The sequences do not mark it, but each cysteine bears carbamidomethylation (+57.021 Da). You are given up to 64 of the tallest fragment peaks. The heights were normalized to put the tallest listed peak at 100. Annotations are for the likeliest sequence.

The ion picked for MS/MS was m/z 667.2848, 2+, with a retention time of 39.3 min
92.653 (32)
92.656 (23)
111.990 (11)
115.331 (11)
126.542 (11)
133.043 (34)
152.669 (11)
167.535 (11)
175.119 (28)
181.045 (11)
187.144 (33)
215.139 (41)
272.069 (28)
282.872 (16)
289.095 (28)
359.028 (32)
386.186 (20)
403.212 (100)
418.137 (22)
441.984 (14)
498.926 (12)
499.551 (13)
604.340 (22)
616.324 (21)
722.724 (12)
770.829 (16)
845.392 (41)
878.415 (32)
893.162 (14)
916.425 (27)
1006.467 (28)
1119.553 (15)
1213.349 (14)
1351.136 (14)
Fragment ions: 175.119 y(1) +R; 916.425 y(8); 289.095 b(2) +CQ; 418.137 b(3) +E; 272.069 b(2)-17; 133.043 a(1)
Best hit: CQENCPEGLAR
Reliability: 90%
Modifications: only the fixed ones
Precursor mass error: -0.0 ppm
Intensity explained: 21%
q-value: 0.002

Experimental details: Taxon: Sparus aurata. Sample details: material: skin mucus; treatment: hypoxia. Enzymatic digestion was performed using trypsin. Spectra were acquired on Q Exactive.